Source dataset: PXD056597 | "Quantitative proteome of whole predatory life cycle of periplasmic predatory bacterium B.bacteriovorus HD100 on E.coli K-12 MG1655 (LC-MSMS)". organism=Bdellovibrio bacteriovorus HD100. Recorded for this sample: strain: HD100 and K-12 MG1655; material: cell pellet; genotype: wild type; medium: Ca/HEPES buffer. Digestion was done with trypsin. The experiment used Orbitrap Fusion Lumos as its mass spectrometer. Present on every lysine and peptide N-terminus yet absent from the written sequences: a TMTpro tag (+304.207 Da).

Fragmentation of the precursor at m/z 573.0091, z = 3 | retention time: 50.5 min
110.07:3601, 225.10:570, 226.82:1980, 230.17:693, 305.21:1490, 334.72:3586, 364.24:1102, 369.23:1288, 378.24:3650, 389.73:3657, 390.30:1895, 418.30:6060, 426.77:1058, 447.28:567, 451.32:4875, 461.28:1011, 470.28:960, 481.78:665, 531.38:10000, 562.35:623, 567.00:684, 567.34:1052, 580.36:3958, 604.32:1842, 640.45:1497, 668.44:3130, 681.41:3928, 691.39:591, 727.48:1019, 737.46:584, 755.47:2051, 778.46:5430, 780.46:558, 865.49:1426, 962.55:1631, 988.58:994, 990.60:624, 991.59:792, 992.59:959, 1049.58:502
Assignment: ILHSPSPTEK
Confidence in the match: very high
Modified residues: only the fixed ones; Mass error: -0.7 ppm; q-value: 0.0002; Protein match: Amino acid ABC transporter, periplasmic amino acid-binding (Bd2089, Q6MLC3); Neutral mass: 1716.005 Da
Fragment ions:
110.07:3601 <H immonium>, 225.10:570 <int. HS>, 226.82:1980 <?>, 230.17:693 <?>, 305.21:1490 <intact tag>, 334.72:3586 <b_3^2>, 364.24:1102 <?>, 369.23:1288 <b_4-H2O^2>, 378.24:3650 <b_4^2>, 389.73:3657 <y_4^2>, 390.30:1895 <a_1>, 418.30:6060 <b_1>, 426.77:1058 <b_5^2>, 447.28:567 <?>, 451.32:4875 <y_1>, 461.28:1011 <b_6-H2O^2>, 470.28:960 <b_6^2>, 481.78:665 <y_6^2>, 531.38:10000 <b_2>, 562.35:623 <y_2-H2O>, 567.00:684 <precursor-H2O^3>, 567.34:1052 <precursor-NH3^3>, 580.36:3958 <y_2>, 604.32:1842 <?>, 640.45:1497 <a_3>, 668.44:3130 <b_3>, 681.41:3928 <y_3>, 691.39:591 <?>, 727.48:1019 <a_4>, 737.46:584 <b_4-H2O>, 755.47:2051 <b_4>, 778.46:5430 <y_4>, 780.46:558 <?>, 865.49:1426 <y_5>, 962.55:1631 <y_6>, 988.58:994 <?>, 990.60:624 <?>, 991.59:792 <?>, 992.59:959 <?>, 1049.58:502 <y_7>